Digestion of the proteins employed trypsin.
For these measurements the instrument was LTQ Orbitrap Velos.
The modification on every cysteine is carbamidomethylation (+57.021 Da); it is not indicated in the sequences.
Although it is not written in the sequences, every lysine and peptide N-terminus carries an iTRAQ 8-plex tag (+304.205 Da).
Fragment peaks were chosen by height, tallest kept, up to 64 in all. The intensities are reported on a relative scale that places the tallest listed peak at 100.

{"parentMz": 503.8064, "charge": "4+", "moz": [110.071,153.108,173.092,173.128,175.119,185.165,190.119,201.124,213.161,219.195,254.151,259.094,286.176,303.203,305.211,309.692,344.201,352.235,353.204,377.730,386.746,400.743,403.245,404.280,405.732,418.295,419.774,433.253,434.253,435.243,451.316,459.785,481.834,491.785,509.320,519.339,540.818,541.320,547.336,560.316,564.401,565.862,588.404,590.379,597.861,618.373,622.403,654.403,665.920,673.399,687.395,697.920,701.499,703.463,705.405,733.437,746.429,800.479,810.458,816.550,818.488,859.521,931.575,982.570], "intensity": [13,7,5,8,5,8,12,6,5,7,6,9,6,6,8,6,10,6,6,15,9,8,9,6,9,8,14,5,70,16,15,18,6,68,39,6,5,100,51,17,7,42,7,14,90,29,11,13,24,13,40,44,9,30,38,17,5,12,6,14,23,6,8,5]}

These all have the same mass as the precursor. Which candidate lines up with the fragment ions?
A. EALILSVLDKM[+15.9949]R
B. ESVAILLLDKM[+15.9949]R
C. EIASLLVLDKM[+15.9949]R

(C)

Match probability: 99%
Assignments: 175.12 -> y(1) | 377.73 -> y(3)(2+) | 435.24 -> y(4)(2+) | 982.57 -> y(5) | 491.79 -> y(5)(2+) | 541.32 -> y(6)(2+) | 597.86 -> y(7)(2+) | 654.40 -> y(8)(2+) | 697.92 -> y(9)(2+) | 733.44 -> y(10)(2+) | 434.25 -> b(1) | 547.34 -> b(2) | 618.37 -> b(3) | 705.41 -> b(4) | 818.49 -> b(5) | 931.58 -> b(6) | 403.25 -> y(4)-CH4SO(2+) | 459.79 -> y(5)-CH4SO(2+) | 509.32 -> y(6)-CH4SO(2+) | 565.86 -> y(7)-CH4SO(2+) | 622.40 -> y(8)-CH4SO(2+) | 665.92 -> y(9)-CH4SO(2+) | 687.40 -> b(4)-H2O | 800.48 -> b(5)-H2O | 519.34 -> a(2) | 590.38 -> a(3) | 173.13 -> SL-CO internal | 185.17 -> LV-CO internal | 201.12 -> SL internal | 213.16 -> LV internal | 305.21 -> intact tag